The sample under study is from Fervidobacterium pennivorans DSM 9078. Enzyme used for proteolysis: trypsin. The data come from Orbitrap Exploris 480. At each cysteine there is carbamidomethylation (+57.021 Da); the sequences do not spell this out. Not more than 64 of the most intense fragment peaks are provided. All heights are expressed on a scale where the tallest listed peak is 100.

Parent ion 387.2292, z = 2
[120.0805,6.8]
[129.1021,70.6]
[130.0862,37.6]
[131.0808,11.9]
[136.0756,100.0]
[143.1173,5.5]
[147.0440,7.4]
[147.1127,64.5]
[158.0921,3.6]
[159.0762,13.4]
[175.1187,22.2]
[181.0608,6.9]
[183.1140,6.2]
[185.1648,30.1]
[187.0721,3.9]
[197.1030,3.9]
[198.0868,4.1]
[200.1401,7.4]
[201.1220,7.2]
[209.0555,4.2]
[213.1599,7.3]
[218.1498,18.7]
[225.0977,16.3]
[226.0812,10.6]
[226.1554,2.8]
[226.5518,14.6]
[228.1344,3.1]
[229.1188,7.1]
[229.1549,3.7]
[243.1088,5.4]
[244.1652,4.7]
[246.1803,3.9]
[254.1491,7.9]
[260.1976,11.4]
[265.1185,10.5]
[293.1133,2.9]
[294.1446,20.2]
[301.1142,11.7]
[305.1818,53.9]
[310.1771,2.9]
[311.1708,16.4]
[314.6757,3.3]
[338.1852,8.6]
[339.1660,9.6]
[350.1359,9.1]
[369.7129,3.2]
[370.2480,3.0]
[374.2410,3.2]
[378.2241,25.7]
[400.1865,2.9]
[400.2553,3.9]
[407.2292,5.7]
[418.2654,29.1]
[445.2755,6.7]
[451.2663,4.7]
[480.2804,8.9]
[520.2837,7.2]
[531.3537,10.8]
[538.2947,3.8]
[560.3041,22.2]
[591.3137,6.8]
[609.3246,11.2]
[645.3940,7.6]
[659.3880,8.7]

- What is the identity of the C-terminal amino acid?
  Lysine, K.

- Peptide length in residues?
  A total of 7 residues.

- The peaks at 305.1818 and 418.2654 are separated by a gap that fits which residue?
  The observed gap, 113.0836, agrees with the residue mass of leucine or isoleucine (L/I), 113.0841.

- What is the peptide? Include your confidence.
  1. QNILSAK, 0.99

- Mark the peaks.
  y1-H2O = 129.1021 | y1-NH3 = 130.0862 | y1 = 147.1127 | y2-H2O = 200.1401 | y2-NH3 = 201.1220 | y2 = 218.1498 | b2-H2O = 225.0977 | b2-NH3 = 226.0812 | b2 = 243.1088 | y3 = 305.1818 | b3-H2O = 338.1852 | b3-NH3 = 339.1660 | prec-H2O^2 = 378.2241 | y4-H2O = 400.2553 | y4 = 418.2654 | b4-H2O = 451.2663 | y5 = 531.3537 | b5-H2O = 538.2947 | y6 = 645.3940

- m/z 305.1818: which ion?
  The peak at m/z 305.1818 is y3: the last 3 residues (SAK), charge 1+.

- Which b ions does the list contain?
  b2.

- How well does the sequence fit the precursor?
  We calculate m/z 387.2294, so the error is -0.6 ppm.

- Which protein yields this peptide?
  Phosphate-binding protein (Ferpe_1794, H9UEA4), residues 219 to 225.